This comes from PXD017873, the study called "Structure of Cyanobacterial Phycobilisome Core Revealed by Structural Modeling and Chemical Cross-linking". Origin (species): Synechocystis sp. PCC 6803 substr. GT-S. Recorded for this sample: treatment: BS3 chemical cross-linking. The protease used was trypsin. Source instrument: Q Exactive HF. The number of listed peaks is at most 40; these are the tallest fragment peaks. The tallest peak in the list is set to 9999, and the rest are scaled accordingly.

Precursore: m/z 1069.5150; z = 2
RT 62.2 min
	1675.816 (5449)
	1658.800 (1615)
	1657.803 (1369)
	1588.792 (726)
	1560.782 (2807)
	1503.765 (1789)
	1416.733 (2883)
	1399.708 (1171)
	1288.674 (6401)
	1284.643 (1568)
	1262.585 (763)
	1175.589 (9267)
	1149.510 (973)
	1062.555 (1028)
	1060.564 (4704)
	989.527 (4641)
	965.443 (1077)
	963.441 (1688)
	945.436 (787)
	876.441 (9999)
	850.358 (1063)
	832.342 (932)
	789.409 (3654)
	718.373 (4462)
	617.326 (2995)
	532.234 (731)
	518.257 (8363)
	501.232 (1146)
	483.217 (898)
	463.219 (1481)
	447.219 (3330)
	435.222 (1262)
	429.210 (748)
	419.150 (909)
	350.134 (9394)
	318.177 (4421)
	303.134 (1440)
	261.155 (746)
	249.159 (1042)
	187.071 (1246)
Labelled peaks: 261.155 y2 +NK | 318.177 y3 +G | 447.219 y4 +E | 518.257 y5 +A | 617.326 y6 +V | 718.373 y7 +T | 789.409 y8 +A | 876.441 y9 +S | 989.527 y10 +L | 1060.564 y11 +A | 1175.589 y12 +D | 1288.674 y13 +L | 1416.733 y14 +Q | 1503.765 y15 +S | 1560.782 y16 +G | 1675.816 y17 +S(+27.99) | 187.071 b2 +GE | 350.134 b3 +Y | 463.219 b4 +L | 850.358 b8 | 963.441 b9 +L | 1149.510 b11 +DA | 1262.585 b12 +L | 429.210 y4-H2O | 501.232 y5-NH3 | 1399.708 y14-NH3 | 1657.803 y17-H2O | 1658.800 y17-NH3 | 832.342 b8-H2O | 945.436 b9-H2O | 435.222 a4
Candidate: GEYLS(+27.99)GSQLDALSATVAEGNK 85%
Mods: formylation on S5 | Molecular formula: C90H144N24O36 | Error: -1.0 ppm | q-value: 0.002 | Protein: C-phycocyanin beta subunit (cpcB, Q54714) | Location: 16-36 | Residues whose order the peaks leave open: G1-E2, N20-K21